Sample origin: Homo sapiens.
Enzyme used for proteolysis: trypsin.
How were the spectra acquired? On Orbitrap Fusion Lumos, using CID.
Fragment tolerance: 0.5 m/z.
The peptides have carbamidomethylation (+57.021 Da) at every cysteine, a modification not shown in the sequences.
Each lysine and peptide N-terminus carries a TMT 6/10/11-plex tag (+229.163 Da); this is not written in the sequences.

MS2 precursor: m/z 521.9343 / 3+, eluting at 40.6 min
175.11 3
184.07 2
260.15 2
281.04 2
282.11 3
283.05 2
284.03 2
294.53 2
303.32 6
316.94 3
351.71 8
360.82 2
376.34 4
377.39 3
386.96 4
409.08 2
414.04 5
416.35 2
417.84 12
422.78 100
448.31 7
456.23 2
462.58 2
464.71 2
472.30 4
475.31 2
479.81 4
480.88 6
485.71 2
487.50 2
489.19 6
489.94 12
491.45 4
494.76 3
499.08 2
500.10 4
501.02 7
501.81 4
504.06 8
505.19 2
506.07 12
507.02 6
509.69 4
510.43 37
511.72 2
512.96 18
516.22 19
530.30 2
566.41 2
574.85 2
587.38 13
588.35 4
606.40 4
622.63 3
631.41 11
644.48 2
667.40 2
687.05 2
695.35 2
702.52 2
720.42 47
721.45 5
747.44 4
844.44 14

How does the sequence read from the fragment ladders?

The precursor at m/z 521.9343 with charge 3+ has a neutral mass of 1562.781 Da.

From the C-terminus, the y series, with water plus one proton (19.018) as its origin:
y1 175.11: +156.09 = R
y2 303.32: +128.21 = Q
y3 416.35: +113.03 = L/I
y4 530.30: +113.95 = N
y5 587.38: +57.08 = G
y6 747.44: +160.06 = C(+57.02)
y7 844.44: +97.00 = P
Last y ion to whole peptide (MH+): 719.35 = a stretch of undetermined residues

In the b series, reading runs from the N-terminus and begins at a proton (1.007):
b2 448.31: +447.30 = a gap (could be A + F, or A + M(+15.99), or M + S, after taking off the terminal +229.16, in either order)
b4 606.40: +158.09 = a gap (could be A + S, or G + T, in either order)
b5 720.42: +114.02 = N

What the steps support is <gap 447.30><gap 158.09>NPCGNLQR; they leave the rest open. L is written for L/I.

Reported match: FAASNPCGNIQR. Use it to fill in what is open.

(tmt)-FA weighs 447.268, for the gap of 447.30.
AS weighs 158.069, for the gap of 158.09.
Total: 1562.783 Da calculated, 1562.781 Da from the precursor.

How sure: very strong, 99%
Peak identities: 175.11 -> y1 | 303.32 -> y2 | 416.35 -> y3 | 422.78 -> y7(2+) | 448.31 -> b2 | 479.81 -> y8(2+) | 491.45 -> a3 | 516.22 -> precursor-H2O(3+) | 530.30 -> y4 | 574.85 -> b9(2+) | 587.38 -> y5 | 606.40 -> b4 | 631.41 -> b10(2+) | 720.42 -> b5 | 721.45 -> b5 13C | 747.44 -> y6 | 844.44 -> y7